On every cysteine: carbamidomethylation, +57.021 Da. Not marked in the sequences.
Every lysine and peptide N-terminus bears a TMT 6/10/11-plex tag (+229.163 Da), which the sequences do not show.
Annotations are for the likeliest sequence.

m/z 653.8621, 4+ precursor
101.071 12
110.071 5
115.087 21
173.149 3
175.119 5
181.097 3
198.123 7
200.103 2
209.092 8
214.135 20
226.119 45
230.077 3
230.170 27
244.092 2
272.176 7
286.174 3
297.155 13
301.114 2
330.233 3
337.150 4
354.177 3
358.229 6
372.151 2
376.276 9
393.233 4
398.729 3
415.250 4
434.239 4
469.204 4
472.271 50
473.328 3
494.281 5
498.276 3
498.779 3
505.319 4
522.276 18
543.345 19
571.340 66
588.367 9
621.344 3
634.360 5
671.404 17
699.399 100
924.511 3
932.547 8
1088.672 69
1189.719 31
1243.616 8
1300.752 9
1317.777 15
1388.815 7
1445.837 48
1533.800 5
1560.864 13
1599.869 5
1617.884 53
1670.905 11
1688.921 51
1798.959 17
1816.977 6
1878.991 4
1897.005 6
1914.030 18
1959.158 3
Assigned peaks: y1 at 376.276, y2 at 505.319, y3 at 634.360, y5 at 1088.672, y6 at 1189.719, y7 at 1317.777, y8 at 1388.815, y9 at 1445.837, y10 at 1560.864, y11 at 1617.884, y12 at 1688.921, y13 at 1816.977, y14 at 1914.030, b1 at 358.229, b2 at 415.250, b3 at 472.271, b4 at 571.340, b5 at 699.399, b7 at 924.511, y7-NH3 at 1300.752, y11-H2O at 1599.869, y12-H2O at 1670.905, y13-H2O at 1798.959, y14-NH3 at 1897.005, a1 at 330.233, a4 at 543.345, a5 at 671.404, int(QP-CO) at 198.123, int(QA) at 200.103, int(QP) at 226.119, int(GDG) at 230.077, int(AGD) at 244.092, int(PQA) at 297.155, int(AGDG) at 301.114, int(QPQ) at 354.177, int(QAGD) at 372.151, int(PQAGD) at 469.204, immonium Q at 101.071, cleaved tag at 230.170
Peptide candidates: {"QGGVQPQAGDGAQTPKEEK": "99%"}
Modified residues: only the fixed ones | Molecular formula: C103[13C]12H189N28[15N]3O37 | Mass error: +0.7 ppm | Backbone bonds with an ion: 17 of 18 | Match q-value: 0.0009 | Protein match: E3 ubiquitin-protein ligase TRIM56 (TRIM56, Q9BRZ2) | Residues: 405-423 | Species: Homo sapiens | Measured neutral mass: 2611.419 Da | Order not fixed by the main ion series: P15-K16

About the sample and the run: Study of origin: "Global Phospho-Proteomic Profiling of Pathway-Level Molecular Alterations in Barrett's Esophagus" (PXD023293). The sample is from Homo sapiens. Conditions of this sample: material: esophageal biopsy; multiplexed: Barrett's esophagus, paired adjacent normal and non-Barrett's control biopsies. The digest was prepared with trypsin. Analysis was carried out on Q Exactive HF-X. Processing: isotope clusters collapsed and converted to charge 1; other peaks left as measured.